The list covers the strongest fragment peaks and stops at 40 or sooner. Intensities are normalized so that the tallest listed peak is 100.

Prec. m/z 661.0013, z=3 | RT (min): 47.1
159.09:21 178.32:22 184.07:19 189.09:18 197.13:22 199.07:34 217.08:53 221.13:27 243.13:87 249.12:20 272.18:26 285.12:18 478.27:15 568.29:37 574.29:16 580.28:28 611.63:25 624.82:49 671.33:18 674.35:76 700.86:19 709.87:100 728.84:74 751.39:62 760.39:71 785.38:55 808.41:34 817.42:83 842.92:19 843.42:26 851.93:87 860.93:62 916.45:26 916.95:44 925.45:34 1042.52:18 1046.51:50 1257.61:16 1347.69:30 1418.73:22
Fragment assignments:
mz,ion
189.09,SE-CO internal
199.07,SE-H2O internal
217.08,SE internal
221.13,a2
243.13,y2-H2O
249.12,b2
478.27,b4
624.82,b10^2
674.35,b11^2
700.86,b12-H2O^2
709.87,b12^2
751.39,b13-H2O^2
760.39,b13^2
808.41,b14-H2O^2
817.42,b14^2
851.93,b15-H2O^2
860.93,b15^2
916.45,b16-H2O^2
916.95,b16-NH3^2
925.45,b16^2
1347.69,b11
1418.73,b12
Putative peptide: FTKTEELNREVATNSEL (prob. 99%)
Molecular formula: C84H137N23O32 | Calculated monoisotopic mass: 1979.9800 Da | Precursor error: +1.0 ppm | Matched intensity: 67% | Bonds covered: 9 of 16 | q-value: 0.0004 | Neutral mass: 1979.982 Da | Residues the ladder does not order: F1-T2, K3-T4, E5-E10

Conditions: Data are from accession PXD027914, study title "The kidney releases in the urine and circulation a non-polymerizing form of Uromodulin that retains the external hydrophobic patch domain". Biological source: Homo sapiens. Conditions of this sample: method: Orbitrap Fusion Lumos, chymotrypsin digest, EThcD. Enzymatic digestion was performed using chymotrypsin. Ions fragmented via HCD.